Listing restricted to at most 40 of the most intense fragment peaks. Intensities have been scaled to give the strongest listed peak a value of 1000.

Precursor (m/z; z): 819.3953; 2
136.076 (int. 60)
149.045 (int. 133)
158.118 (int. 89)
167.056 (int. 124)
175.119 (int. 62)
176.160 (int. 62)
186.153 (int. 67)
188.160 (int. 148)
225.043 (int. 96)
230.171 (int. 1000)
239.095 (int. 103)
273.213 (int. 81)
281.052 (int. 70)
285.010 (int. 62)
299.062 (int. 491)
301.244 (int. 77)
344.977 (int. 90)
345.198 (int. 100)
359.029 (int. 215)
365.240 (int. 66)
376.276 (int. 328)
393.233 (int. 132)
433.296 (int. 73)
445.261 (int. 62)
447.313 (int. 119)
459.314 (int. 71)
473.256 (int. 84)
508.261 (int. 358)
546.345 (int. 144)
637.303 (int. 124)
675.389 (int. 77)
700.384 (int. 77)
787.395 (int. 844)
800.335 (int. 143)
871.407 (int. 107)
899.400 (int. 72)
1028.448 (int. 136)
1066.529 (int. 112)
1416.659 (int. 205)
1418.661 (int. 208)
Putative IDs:
* [TMT6plex]-YDEM[Dioxidation]VESM[Oxidation]K[TMT6plex]	90%
Mods: a TMT 6/10/11-plex tag on the N-terminus, dioxidation on M4, oxidation on M8 and a TMT 6/10/11-plex tag on K9 | Chemical formula: C63[13C]8H114N12[15N]2O25S2 | Precursor error: +1.9 ppm | Intensity explained: 57% | Cleavages seen: 7 of 8
Explained peaks: immonium Y 136.076, intact tag 230.171, a1 365.240, y1 376.276, b1 393.233, y2-CH4SO 459.314, b2 508.261, y3-CH4SO 546.345, b3 637.303, y4-CH4SO 675.389, precursor-CH4SO^2 787.395, b4 800.335, a5 871.407, b5 899.400, b6 1028.448, y7-CH4SO 1066.529

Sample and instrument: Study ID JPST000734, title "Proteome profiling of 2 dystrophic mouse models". The sample was prepared from Mus musculus. Proteolysis: trypsin. Spectra from Q Exactive, fragmentation method HCD.